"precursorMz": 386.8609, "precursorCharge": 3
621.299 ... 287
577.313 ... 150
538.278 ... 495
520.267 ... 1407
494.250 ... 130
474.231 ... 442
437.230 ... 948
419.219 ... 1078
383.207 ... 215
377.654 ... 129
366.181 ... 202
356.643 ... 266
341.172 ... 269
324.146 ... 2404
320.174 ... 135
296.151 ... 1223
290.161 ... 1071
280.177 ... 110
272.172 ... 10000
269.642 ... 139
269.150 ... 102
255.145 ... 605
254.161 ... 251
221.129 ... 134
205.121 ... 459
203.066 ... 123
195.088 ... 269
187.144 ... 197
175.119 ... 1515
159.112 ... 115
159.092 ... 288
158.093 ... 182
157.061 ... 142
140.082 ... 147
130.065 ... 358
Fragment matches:
m/z 175.119: y1 +R
m/z 272.172: y2 +P
m/z 474.231: y4 +SD
m/z 621.299: y5 +F
m/z 341.172: y8^3+ +WIT
m/z 324.146: b2 +HW
m/z 437.230: b3 +I
m/z 538.278: b4 +T
m/z 269.642: b4^2+
m/z 158.093: y1-NH3
m/z 254.161: y2-H2O
m/z 255.145: y2-NH3
m/z 419.219: b3-H2O
m/z 520.267: b4-H2O
m/z 296.151: a2
m/z 203.066: SD internal
m/z 159.092: imm. W
Likeliest peptide: HWITFSDPR
Chance of being right: 0.99
Modified residues: none
Elemental formula: C54H75N15O14
Precursor mass error: -0.8 ppm
Backbone bonds with an ion: 7 of 8
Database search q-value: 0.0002
Measured neutral mass: 1157.561 Da

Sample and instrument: Sample source (organism): Homo sapiens. The sample: material: lens fiber cells; extract: urea-insoluble fraction. Peptides were generated by digestion with trypsin. Acquisition: HCD on Q Exactive.